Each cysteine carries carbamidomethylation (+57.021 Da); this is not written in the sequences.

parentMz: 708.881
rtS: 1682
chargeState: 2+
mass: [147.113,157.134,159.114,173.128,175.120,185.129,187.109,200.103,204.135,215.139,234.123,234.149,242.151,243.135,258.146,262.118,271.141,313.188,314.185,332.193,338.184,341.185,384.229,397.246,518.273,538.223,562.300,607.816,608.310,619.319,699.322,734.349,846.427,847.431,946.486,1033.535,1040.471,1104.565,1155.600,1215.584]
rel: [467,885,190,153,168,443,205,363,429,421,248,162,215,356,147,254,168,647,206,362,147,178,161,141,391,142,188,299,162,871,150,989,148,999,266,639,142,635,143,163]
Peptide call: ALQASVLN[Deamidated]TWQGK (prob. 0.99)
Molecular formula: C63H101N17O20
Theoretical neutral mass: 1415.7409 Da
Explained intensity: 71%
Observed mass: 1415.747 Da
Order taken from the database: A1-L2, S5-V6
Annotation:
147.113  y1
157.134  a2
185.129  b2
187.109  y2-17
200.103  int(QA)
204.135  y2
242.151  int(LQ)
258.146  int(ASV)
313.188  b3
314.185  y3-18
332.193  y3
384.229  b4
518.273  y4
607.816  y11-18(2+)
608.310  y11-17(2+)
619.319  y5
734.349  y6
847.431  y7
1033.535  y9
1104.565  y10

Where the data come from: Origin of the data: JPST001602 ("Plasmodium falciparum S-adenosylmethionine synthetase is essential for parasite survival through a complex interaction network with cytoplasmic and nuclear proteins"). Recorded for this sample: organism: Plasmodium falciparum; strain: NF54; extract: streptavidin pull-down of biotinylated proteins; method: nanoLC-MS/MS Orbitrap Exploris 480 DDA positive mode. Cleaved with trypsin. The experiment used HCD for fragmentation.